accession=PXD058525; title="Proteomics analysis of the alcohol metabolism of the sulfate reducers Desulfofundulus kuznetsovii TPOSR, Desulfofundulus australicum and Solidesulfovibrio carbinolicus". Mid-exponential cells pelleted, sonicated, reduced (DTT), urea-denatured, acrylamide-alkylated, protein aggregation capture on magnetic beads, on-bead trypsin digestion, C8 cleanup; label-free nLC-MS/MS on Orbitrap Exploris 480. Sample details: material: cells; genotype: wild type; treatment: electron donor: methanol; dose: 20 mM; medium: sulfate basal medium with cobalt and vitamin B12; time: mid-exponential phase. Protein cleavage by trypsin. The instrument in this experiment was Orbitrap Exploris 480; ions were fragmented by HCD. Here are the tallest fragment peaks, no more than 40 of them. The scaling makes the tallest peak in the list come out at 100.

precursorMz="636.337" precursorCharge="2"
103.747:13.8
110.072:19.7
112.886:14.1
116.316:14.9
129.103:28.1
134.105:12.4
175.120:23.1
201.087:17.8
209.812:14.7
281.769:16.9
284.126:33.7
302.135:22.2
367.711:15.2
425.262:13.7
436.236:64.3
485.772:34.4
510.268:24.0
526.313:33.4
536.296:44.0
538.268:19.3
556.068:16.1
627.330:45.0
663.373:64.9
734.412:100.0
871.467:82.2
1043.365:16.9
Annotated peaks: 175.120 = y1 | 425.262 = y3 | 526.313 = y4 | 663.373 = y5 | 734.412 = y6 | 367.711 = y6++ | 871.467 = y7 | 436.236 = y7++ | 485.772 = y8++ | 536.296 = y9++ | 201.087 = b2 | 302.135 = b3 | 538.268 = b5 | 284.126 = b3-H2O | 510.268 = a5 | 627.330 = precursor-H2O++ | 110.072 = immonium H
Hits:
- AETVHAHTHLR - 99%
PTMs: none
Molecular formula: C54H86N20O16
Share of listed intensity explained: 82%
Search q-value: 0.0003
Protein match: Rubrerythrin (C3Y92_09105, A0A4P6HKD0)
Position in protein: 47-57
Precursor neutral mass: 1270.659 Da
Specificity: one end was not made by the enzyme
Residues whose order the peaks leave open: A1-E2, H9-L10